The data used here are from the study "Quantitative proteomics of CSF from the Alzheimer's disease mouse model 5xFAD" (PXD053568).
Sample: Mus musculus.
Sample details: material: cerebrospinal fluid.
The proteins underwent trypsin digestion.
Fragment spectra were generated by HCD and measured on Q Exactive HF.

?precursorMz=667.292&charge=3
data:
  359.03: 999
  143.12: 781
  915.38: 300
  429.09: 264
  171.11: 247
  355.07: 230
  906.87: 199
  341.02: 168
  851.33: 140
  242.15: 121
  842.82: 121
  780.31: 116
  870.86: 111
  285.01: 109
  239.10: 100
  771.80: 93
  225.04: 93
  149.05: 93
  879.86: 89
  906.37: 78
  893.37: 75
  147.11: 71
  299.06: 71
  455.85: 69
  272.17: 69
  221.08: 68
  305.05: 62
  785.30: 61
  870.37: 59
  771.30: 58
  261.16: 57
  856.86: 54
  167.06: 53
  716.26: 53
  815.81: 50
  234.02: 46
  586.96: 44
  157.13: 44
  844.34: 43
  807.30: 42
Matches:
1) GIAAQPLYTGYC(cam)NYENK with a calcium ion in place of two protons (+37.947 Da) (unlocalised) [40%]
Neutral mass: 1998.854 Da
Peak annotations:
* 143.12 = a_2
* 147.11 = y_1
* 171.11 = b_2
* 242.15 = b_3
* 261.16 = y_2
* 771.30 = y_12-H2O++
* 771.80 = y_12-NH3++
* 780.31 = y_12++
* 844.34 = y_13++
* 870.86 = y_14-H2O++
* 879.86 = y_14++
* 906.37 = y_15-H2O++
* 906.87 = y_15-NH3++
* 915.38 = y_15++